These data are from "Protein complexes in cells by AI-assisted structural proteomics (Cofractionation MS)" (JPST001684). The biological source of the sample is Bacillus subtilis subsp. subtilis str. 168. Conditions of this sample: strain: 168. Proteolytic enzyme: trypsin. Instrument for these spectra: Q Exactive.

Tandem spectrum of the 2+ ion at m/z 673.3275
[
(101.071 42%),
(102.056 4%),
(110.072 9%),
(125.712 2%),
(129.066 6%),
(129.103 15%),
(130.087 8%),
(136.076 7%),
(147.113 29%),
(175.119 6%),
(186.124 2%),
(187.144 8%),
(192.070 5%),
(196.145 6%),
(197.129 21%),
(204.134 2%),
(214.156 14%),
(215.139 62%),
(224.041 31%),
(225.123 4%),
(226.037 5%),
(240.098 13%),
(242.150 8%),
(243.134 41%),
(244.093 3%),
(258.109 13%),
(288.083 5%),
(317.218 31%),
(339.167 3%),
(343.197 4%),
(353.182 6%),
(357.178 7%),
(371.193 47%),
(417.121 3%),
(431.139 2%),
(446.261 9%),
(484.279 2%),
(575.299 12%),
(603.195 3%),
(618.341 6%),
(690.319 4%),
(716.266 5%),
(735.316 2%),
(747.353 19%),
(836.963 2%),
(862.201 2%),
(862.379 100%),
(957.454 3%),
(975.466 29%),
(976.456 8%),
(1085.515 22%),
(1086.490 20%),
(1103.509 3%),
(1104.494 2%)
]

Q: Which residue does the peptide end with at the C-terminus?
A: Lysine [K].

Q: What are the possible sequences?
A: LEQLN(+0.98)GDEEGIK
Reliability: 99%

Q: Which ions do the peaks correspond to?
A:
* 147.113 = y1
* 317.218 = y3
* 446.261 = y4
* 575.299 = y5
* 747.353 = y7
* 862.379 = y8
* 975.466 = y9
* 243.134 = b2
* 371.193 = b3
* 484.279 = b4
* 129.103 = y1-H2O
* 130.087 = y1-NH3
* 957.454 = y9-H2O
* 1085.515 = y10-H2O
* 1086.490 = y10-NH3
* 225.123 = b2-H2O
* 353.182 = b3-H2O
* 215.139 = a2
* 343.197 = a3
* 214.156 = internal-QL-CO
* 240.098 = internal-EQ-H2O
* 242.150 = internal-QL
* 258.109 = internal-EQ
* 288.083 = internal-N(+0.98)GD
* 357.178 = internal-QLN(+0.98)
* 431.139 = internal-GDEE
* 101.071 = imm. Q
* 102.056 = imm. E

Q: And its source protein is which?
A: Ferredoxin--NADP reductase 1 (ycgT, O31475), residues 213 to 224.

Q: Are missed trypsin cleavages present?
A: No missed sites.

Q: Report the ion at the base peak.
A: The signal at m/z 862.379 corresponds to y8, namely the last 8 residues (NGDEEGIK), charge 1+.